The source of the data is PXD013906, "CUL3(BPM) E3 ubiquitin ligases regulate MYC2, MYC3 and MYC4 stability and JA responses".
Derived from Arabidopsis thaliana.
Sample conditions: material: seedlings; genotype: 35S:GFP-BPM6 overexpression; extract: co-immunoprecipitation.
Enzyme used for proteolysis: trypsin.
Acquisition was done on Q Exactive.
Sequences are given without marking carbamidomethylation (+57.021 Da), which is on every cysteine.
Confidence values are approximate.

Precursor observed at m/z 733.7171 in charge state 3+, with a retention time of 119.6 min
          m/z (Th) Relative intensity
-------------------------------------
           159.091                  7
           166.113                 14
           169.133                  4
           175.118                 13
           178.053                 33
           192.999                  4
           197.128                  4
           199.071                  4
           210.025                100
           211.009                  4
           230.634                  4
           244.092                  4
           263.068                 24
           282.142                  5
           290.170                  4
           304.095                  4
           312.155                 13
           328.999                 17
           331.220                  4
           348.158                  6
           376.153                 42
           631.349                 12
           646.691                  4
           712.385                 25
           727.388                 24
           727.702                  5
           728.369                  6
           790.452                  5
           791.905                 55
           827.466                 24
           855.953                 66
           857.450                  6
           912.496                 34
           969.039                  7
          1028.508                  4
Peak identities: 166.113 is y2^2, 175.118 is y1, 199.071 is b2-CH4SO, 230.634 is y3^2, 263.068 is b2, 312.155 is b3-CH4SO, 331.220 is y2, 348.158 is a3, 376.153 is b3, 712.385 is precursor-CH4SO^3, 727.388 is y12^2, 728.369 is b6-H2O, 791.905 is y13^2, 855.953 is y14^2, 912.496 is y15^2, 969.039 is y16^2
Best hit: M(ox)DLIKESYTILSTVEERR, highly likely
Modifications: oxidation on M1; Formula: C94H159N25O33S; Bonds covered: 8 of 17; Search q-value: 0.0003; Neutral mass: 2198.129 Da; Order not shown by the fragments: M1-D2, S7-E15